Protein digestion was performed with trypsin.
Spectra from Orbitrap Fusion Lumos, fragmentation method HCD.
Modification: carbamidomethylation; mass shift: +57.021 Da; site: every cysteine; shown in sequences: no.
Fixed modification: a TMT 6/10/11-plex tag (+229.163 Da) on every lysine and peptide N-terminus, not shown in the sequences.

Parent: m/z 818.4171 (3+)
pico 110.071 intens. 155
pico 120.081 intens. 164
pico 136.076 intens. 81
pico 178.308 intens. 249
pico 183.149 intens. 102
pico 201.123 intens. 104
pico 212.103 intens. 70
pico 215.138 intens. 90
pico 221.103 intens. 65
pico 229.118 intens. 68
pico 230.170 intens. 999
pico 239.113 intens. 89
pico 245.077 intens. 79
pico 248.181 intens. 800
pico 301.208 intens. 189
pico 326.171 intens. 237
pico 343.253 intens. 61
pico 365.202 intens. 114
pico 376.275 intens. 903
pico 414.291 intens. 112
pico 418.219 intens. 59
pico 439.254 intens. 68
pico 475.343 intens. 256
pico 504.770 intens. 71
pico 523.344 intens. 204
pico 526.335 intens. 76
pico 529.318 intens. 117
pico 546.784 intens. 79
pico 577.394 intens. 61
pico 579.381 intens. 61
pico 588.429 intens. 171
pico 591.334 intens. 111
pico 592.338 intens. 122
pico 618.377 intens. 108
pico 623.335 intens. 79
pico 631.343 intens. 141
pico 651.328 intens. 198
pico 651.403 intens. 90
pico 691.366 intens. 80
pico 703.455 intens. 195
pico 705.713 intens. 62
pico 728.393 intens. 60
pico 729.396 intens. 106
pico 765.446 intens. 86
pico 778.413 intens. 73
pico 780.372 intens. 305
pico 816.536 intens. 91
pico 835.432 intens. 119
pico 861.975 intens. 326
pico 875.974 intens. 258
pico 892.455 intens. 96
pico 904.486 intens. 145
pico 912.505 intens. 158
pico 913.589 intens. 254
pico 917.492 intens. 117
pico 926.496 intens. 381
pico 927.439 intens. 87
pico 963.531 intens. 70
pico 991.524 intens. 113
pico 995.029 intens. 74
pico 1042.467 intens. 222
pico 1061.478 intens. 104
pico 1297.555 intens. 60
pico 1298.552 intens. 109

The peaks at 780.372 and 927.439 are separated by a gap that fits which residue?
The observed gap, 147.067, agrees with the residue mass of phenylalanine (F), 147.068.

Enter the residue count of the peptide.
17 residues long.

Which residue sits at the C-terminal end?
Lysine, written K.

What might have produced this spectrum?
NSGYEFDEGSIIFNQFK
Match probability: 0.99
Not ruled out: nothing close

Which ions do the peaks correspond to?
230.170 [whole tag], 376.275 [y1], 780.372 [b5], 1042.467 [b7], 523.344 [y2], 651.328 [b4], 120.081 [Imm-F], 912.505 [y5], 651.403 [y3], 927.439 [b6], 765.446 [y4], 136.076 [Imm-Y], 623.335 [a4], 1297.555 [b10-18]